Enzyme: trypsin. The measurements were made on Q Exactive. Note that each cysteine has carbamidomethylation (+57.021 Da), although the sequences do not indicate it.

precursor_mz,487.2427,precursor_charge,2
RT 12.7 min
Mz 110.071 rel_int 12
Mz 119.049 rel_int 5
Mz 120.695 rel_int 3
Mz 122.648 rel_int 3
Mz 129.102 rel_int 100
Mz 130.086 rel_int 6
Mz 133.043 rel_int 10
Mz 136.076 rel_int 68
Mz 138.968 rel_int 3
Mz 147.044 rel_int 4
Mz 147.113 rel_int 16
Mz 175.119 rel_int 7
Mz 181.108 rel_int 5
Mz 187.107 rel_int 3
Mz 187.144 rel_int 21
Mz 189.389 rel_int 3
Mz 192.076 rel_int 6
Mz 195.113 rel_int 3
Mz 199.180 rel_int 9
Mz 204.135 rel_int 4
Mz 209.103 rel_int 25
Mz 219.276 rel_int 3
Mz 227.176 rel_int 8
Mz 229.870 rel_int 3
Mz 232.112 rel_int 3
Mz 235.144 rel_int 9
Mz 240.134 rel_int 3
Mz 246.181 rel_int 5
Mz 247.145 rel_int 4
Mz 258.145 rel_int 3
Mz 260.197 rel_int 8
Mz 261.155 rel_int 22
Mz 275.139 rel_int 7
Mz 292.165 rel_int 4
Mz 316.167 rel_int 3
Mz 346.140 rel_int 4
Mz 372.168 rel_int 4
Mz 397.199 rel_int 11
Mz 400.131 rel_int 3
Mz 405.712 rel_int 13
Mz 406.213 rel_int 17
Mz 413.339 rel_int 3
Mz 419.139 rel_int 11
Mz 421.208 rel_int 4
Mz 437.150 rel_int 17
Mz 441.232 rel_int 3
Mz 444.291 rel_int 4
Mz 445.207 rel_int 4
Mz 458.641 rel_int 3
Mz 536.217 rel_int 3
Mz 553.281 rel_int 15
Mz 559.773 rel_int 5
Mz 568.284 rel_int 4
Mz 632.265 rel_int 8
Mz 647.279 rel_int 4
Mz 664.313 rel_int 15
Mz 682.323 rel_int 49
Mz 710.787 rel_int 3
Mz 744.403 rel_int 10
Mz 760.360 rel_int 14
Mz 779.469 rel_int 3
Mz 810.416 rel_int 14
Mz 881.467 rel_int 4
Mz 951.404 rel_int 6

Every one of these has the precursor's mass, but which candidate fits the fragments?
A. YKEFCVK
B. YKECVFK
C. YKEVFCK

A - YKEFCVK.

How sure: very strong, 99%
Annotation: 129.10 is y1-H2O | 130.09 is y1-NH3 | 133.04 is C(cam) immonium | 136.08 is Y immonium | 147.11 is y1 | 246.18 is y2 | 275.14 is b2-NH3 | 292.17 is b2 | 397.20 is y6-NH3++ | 405.71 is y6++ | 406.21 is y3 | 419.14 is internal-EFC-H2O | 421.21 is b3 | 437.15 is internal-EFC | 536.22 is internal-EFCV | 553.28 is y4 | 664.31 is y5-H2O | 682.32 is y5 | 810.42 is y6